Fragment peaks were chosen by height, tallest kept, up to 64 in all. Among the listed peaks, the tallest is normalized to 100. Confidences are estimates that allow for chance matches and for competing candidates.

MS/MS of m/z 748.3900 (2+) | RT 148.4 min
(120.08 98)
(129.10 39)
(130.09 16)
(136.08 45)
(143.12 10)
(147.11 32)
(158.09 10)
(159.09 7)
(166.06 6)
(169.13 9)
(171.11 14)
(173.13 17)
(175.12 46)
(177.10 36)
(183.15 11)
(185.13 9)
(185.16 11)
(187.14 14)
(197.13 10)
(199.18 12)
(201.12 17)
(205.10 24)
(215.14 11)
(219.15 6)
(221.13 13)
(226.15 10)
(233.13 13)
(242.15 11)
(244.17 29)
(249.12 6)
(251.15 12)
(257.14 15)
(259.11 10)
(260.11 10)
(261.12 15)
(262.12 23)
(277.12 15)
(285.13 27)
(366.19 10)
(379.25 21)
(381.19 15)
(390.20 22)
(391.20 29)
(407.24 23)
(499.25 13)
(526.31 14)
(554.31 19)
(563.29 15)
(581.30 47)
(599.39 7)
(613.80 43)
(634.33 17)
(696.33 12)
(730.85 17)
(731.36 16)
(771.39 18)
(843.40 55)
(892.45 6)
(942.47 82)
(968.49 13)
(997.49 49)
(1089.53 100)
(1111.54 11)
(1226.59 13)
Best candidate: IGVHFVFDTAFSR (prob. 0.90)
Precursor error: +2.3 ppm; Explained intensity: 47%; Bond coverage: 8 of 12; Source protein: Cytosolic iron-sulfur assembly component 3 (CIAO3, Q9H6Q4); Taxon: Homo sapiens; Order not shown by the fragments: I1-G2, T9-S12
Peak identities:
mz,ion
175.12,y1+ +R
581.30,y5+
696.33,y6+ +D
843.40,y7+ +F
942.47,y8+ +V
1089.53,y9+ +F
1226.59,y10+ +H
613.80,y10++
171.11,b2+ +IG
407.24,b4+ +VH
158.09,y1-NH3+
391.20,y3-H2O+
563.29,y5-H2O+
143.12,a2+
379.25,a4+
257.14,HF-CO internal
285.13,HF internal
120.08,immonium F

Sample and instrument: Organism(s): Homo sapiens. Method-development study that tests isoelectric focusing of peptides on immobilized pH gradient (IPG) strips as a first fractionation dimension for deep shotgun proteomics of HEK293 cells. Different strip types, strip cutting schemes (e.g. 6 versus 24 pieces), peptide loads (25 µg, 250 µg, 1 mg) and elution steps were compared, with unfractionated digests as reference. Experimental condition: run type: fraction series; strain: HEK293; material: cells; dose: 250 µg peptide; fraction: 06. Peptides were generated by digestion with trypsin. Fragmentation: HCD.